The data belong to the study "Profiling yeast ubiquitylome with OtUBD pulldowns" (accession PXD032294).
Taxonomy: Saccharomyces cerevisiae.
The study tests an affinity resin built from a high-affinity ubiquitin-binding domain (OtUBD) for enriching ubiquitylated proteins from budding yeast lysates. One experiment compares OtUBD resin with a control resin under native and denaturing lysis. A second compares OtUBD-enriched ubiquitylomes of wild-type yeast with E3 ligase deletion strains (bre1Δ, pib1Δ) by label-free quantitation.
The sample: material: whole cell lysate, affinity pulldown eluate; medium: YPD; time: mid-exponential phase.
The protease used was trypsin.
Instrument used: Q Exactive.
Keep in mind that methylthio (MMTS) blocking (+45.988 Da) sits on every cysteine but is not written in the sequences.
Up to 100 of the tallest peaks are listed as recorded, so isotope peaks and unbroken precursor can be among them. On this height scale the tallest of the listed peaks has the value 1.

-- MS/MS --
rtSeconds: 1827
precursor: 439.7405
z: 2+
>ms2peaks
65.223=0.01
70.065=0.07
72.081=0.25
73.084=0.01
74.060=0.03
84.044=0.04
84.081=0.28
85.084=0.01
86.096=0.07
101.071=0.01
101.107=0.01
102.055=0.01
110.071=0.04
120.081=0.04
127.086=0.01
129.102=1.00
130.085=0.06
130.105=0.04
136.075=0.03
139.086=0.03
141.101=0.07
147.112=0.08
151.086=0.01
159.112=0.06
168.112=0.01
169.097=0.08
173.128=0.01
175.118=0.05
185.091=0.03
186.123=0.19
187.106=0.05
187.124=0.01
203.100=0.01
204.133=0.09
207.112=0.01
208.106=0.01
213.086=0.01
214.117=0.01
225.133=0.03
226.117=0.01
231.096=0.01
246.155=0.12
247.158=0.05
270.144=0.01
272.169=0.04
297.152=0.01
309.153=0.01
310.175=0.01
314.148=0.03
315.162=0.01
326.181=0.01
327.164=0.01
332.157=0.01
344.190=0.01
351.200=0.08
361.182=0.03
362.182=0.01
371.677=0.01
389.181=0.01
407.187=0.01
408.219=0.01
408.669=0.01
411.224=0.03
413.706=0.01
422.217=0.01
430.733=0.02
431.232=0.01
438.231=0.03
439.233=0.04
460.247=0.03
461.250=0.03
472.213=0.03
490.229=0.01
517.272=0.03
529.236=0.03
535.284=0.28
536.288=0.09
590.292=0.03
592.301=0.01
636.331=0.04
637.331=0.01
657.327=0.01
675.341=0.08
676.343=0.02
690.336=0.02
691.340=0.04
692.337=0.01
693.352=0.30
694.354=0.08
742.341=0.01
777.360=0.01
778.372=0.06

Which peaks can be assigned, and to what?
147.112,y1 +K
204.133,y2 +G
351.200,y3 +F
535.284,y5 +PS
636.331,y6 +T
693.352,y7 +G
411.224,y8^2 +K
186.123,b2 +GK
344.190,b4 +GT
675.341,b7 +PSF
129.102,y1-18
130.085,y1-17
187.106,y2-17
517.272,y5-18
168.112,b2-18
169.097,b2-17
225.133,b3-18
226.117,b3-17
326.181,b4-18
327.164,b4-17
657.327,b7-18
430.733,precursor-18^2
314.148,int PSF-18
332.157,int PSF
389.181,int PSFG
70.065,imm. P
74.060,imm. T
84.081,imm. K-17
101.107,imm. K
120.081,imm. F
85.084,imm. K-17 13C
130.105,y1-18 13C
187.124,b2 13C
431.232,precursor-18^2 13C
536.288,y5 13C
637.331,y6 13C
676.343,b7 13C
694.354,y7 13C

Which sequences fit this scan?
GKGTPSFGK
Confidence in the match: confident

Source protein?
Large ribosomal subunit protein eL37A (RPL37A, P49166), residues 2 to 10; number of other genes with the same peptide: 1.

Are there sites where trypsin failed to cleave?
Number missed: 1, directly after K2.

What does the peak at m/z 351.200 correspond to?
m/z 351.200 is identified as y3, representing the last 3 residues (FGK), charge 1+.